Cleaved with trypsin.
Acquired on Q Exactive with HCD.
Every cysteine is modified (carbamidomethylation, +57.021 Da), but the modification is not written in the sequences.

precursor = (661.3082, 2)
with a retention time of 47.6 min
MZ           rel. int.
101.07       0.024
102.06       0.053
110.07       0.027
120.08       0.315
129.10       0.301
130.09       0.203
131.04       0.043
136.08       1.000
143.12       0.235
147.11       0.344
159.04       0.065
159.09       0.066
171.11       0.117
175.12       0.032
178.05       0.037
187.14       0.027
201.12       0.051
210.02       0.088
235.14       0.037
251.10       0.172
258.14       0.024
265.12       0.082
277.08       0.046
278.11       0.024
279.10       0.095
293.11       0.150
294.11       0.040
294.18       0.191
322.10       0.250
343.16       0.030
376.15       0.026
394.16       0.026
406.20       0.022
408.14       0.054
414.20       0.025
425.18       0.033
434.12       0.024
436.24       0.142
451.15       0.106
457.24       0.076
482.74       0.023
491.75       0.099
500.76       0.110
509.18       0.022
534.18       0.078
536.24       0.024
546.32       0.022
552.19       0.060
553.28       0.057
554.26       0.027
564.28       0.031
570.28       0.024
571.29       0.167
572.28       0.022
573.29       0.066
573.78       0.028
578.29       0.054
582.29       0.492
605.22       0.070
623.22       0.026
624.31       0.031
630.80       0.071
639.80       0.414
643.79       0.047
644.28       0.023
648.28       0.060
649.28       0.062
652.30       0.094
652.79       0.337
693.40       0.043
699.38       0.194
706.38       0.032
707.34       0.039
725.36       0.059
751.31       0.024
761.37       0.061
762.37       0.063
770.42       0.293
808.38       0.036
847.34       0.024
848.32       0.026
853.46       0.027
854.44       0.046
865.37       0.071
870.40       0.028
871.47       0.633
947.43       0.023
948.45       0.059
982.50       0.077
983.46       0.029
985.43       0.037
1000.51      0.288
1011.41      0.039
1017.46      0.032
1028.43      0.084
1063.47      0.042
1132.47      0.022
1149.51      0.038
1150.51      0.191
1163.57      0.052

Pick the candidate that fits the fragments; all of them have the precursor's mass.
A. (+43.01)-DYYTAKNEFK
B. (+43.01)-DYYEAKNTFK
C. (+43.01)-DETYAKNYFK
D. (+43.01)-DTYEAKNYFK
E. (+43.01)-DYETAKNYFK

Final answer: E, (+43.01)-DYETAKNYFK.

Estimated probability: 0.90
Assigned peaks: 102.06: E immonium, 120.08: F immonium, 129.10: y1-H2O, 130.09: y1-NH3, 131.04: a1, 136.08: Y immonium, 147.11: y1, 159.04: b1, 265.12: internal YE-CO, 278.11: internal NY, 293.11: internal YE, 294.11: a2, 294.18: y2, 322.10: b2, 376.15: internal YET-H2O, 394.16: internal YET, 425.18: internal NYF, 436.24: y7++, 451.15: b3, 457.24: y3, 491.75: y8-H2O++, 500.76: y8++, 534.18: b4-H2O, 552.19: b4, 553.28: y4-H2O, 554.26: y4-NH3, 571.29: y4, 573.29: y9-H2O++, 573.78: y9-NH3++, 582.29: y9++, 605.22: b5-H2O, 652.30: parent-H2O++, 652.79: parent-NH3++, 699.38: y5, 770.42: y6, 853.46: y7-H2O, 854.44: y7-NH3, 865.37: b7, 871.47: y7, 982.50: y8-H2O, 1000.51: y8, 1011.41: b8-NH3, 1028.43: b8, 1163.57: y9